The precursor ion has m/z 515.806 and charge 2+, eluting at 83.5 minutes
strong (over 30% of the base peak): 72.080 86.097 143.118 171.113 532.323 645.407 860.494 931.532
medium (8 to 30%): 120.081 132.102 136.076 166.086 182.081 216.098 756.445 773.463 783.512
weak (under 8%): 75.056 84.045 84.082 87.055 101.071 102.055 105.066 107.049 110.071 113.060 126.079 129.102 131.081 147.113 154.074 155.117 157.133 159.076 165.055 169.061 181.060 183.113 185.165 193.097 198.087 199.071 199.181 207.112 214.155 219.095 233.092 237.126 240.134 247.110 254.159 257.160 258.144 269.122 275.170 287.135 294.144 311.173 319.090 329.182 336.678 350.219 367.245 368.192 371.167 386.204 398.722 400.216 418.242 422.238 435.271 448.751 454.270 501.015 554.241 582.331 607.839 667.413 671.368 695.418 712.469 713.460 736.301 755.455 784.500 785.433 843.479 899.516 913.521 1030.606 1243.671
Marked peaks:
mz,ion
72.080,imm(V)
84.045,imm(Q-17)
86.097,imm(L/I)
101.071,imm(Q)
120.081,imm(F)
131.081,internal AS-28
143.118,a2
159.076,internal AS
166.086,y1
171.113,b2
198.087,internal SQ-18
216.098,internal SQ
240.134,b3-18
254.159,internal PR
258.144,b3
269.122,internal ASQ-18
287.135,internal ASQ
311.173,internal SQL-18
329.182,internal SQL
367.245,internal LPR
368.192,b4-18
386.204,b4
400.216,internal ASQL
418.242,y3-17
422.238,y7-17^2
435.271,y3
532.323,y4
645.407,y5
756.445,y6-17
773.463,y6
843.479,y7-17
860.494,y7
913.521,y8-18
931.532,y8
1030.606,precursor
Ranked matches:
1. VASQLPRIF [99%]
Monoisotopic mass: 1029.5971 Da | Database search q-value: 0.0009 | Species: Homo sapiens | Observed mass: 1029.597 Da | Residues the ladder does not order: R7-I8

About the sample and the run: Sample organism: Homo sapiens. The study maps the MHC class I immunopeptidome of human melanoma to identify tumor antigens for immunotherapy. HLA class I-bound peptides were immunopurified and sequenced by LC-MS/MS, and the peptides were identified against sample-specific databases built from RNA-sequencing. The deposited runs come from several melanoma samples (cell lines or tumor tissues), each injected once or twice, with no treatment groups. Prep note: protease digestion skipped. Data were collected on orbitrap.